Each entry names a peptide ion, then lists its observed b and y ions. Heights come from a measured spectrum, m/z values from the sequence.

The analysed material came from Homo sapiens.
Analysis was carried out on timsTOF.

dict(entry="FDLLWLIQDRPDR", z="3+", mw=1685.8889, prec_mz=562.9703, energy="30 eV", data=[
    (263.103, 51, "b2"),
    (272.154, 171, "y4 2+"),
    (290.146, 165, "y2"),
    (376.187, 311, "b3"),
    (387.199, 121, "y3"),
    (450.238, 155, "y7 2+"),
    (489.271, 217, "b4"),
    (506.780, 129, "y8 2+"),
    (543.300, 132, "y4"),
    (599.820, 999, "y9 2+"),
    (656.362, 688, "y10 2+"),
    (675.350, 217, "b5"),
    (712.904, 435, "y11 2+"),
    (770.418, 218, "y12 2+"),
    (786.385, 73, "y6"),
    (788.434, 70, "b6"),
    (899.469, 75, "y7"),
    (1012.553, 175, "y8")
])

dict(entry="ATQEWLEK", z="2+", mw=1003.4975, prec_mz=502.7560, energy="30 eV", data=[
    (276.155, 437, "y2"),
    (389.239, 345, "y3"),
    (430.193, 925, "b4"),
    (575.319, 493, "y4"),
    (616.273, 345, "b5"),
    (704.361, 999, "y5"),
    (832.420, 971, "y6"),
    (858.399, 465, "b7"),
    (933.468, 249, "y7")
])

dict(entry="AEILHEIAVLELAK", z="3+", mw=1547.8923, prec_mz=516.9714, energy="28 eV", data=[
    (331.234, 517, "y3"),
    (427.255, 464, "b4"),
    (460.277, 147, "y4"),
    (488.777, 770, "b9 2+"),
    (561.830, 770, "y10 2+"),
    (564.314, 558, "b5"),
    (573.361, 405, "y5"),
    (618.372, 699, "y11 2+"),
    (672.429, 306, "y6"),
    (674.914, 517, "y12 2+"),
    (693.357, 605, "b6"),
    (739.435, 629, "y13 2+"),
    (743.466, 999, "y7"),
    (806.441, 341, "b7"),
    (856.550, 247, "y8"),
    (877.478, 476, "b8"),
    (976.546, 294, "b9"),
    (985.593, 282, "y9"),
    (1122.652, 429, "y10"),
    (1218.673, 247, "b11")
])

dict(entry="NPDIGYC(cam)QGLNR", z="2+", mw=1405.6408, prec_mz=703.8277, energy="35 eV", data=[
    (212.103, 999, "b2"),
    (289.162, 663, "y2"),
    (440.214, 823, "b4"),
    (497.235, 368, "b5"),
    (747.357, 855, "y6"),
    (910.420, 280, "y7"),
    (967.441, 583, "y8"),
    (1080.526, 471, "y9"),
    (1195.552, 344, "y10")
])

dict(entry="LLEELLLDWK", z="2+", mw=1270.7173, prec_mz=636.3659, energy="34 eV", data=[
    (227.175, 575, "b2"),
    (333.192, 469, "y2"),
    (356.218, 787, "b3"),
    (448.219, 363, "y3"),
    (485.261, 741, "b4"),
    (561.303, 696, "y4"),
    (598.345, 333, "b5"),
    (674.387, 371, "y5"),
    (711.429, 651, "b6"),
    (787.471, 462, "y6"),
    (916.514, 628, "y7"),
    (1045.556, 704, "y8"),
    (1158.641, 999, "y9")
])

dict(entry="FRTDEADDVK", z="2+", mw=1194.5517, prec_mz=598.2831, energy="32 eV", data=[
    (246.181, 334, "y2"),
    (361.208, 169, "y3"),
    (405.224, 206, "b3"),
    (520.251, 227, "b4"),
    (547.272, 173, "y5"),
    (649.294, 78, "b5"),
    (676.315, 388, "y6"),
    (720.331, 128, "b6"),
    (835.358, 388, "b7"),
    (892.389, 194, "y8"),
    (950.385, 999, "b8"),
    (1049.453, 326, "b9")
])

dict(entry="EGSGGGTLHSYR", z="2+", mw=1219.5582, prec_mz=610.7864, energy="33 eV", data=[
    (338.182, 439, "y2"),
    (388.146, 129, "b5"),
    (425.214, 999, "y3"),
    (546.215, 340, "b7"),
    (562.273, 831, "y4"),
    (659.299, 891, "b8"),
    (675.357, 426, "y5"),
    (776.405, 233, "y6"),
    (796.358, 448, "b9"),
    (833.426, 194, "y7"),
    (883.390, 151, "b10"),
    (890.448, 594, "y8"),
    (947.469, 547, "y9"),
    (1034.501, 198, "y10"),
    (1046.454, 340, "b11"),
    (1091.523, 177, "y11")
])

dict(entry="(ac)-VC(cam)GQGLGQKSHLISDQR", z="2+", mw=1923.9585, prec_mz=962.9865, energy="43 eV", data=[
    (505.237, 82, "y4"),
    (618.321, 999, "y5"),
    (731.405, 186, "y6"),
    (955.496, 168, "y8"),
    (1057.510, 98, "b10"),
    (1083.591, 176, "y9"),
    (1194.568, 48, "b11"),
    (1268.671, 112, "y11"),
    (1420.737, 26, "b13"),
    (1438.776, 274, "y13")
])

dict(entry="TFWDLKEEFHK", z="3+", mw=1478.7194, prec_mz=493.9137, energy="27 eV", data=[
    (249.123, 490, "b2"),
    (284.172, 459, "y2"),
    (409.214, 698, "y6 2+"),
    (431.240, 216, "y3"),
    (435.203, 338, "b3"),
    (465.756, 864, "y7 2+"),
    (523.269, 558, "y8 2+"),
    (525.251, 239, "b8 2+"),
    (550.230, 315, "b4"),
    (560.283, 360, "y4"),
    (616.309, 999, "y9 2+"),
    (689.325, 576, "y5"),
    (689.843, 599, "y10 2+"),
    (791.409, 441, "b6"),
    (817.420, 356, "y6"),
    (930.504, 310, "y7"),
    (1045.531, 554, "y8")
])

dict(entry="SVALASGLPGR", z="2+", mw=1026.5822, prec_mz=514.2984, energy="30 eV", data=[
    (258.145, 527, "b3"),
    (329.193, 507, "y3"),
    (442.277, 291, "y4"),
    (499.299, 135, "y5"),
    (529.298, 276, "b6"),
    (586.320, 572, "b7"),
    (586.331, 999, "y6"),
    (657.368, 381, "y7"),
    (699.404, 397, "b8"),
    (770.452, 472, "y8"),
    (841.489, 477, "y9")
])

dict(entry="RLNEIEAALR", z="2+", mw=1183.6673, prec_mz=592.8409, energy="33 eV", data=[
    (430.277, 326, "y4"),
    (513.278, 396, "b4"),
    (559.320, 483, "y5"),
    (626.362, 440, "b5"),
    (672.404, 315, "y6"),
    (755.405, 999, "b6"),
    (801.446, 375, "y7"),
    (826.442, 423, "b7"),
    (897.479, 500, "b8"),
    (915.489, 640, "y8"),
    (1010.563, 489, "b9"),
    (1028.573, 261, "y9")
])

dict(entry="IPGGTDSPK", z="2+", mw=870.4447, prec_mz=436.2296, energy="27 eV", data=[
    (244.166, 408, "y2"),
    (541.262, 631, "b6"),
    (547.272, 519, "y5"),
    (661.315, 802, "y7"),
    (725.346, 821, "b8"),
    (758.368, 999, "y8")
])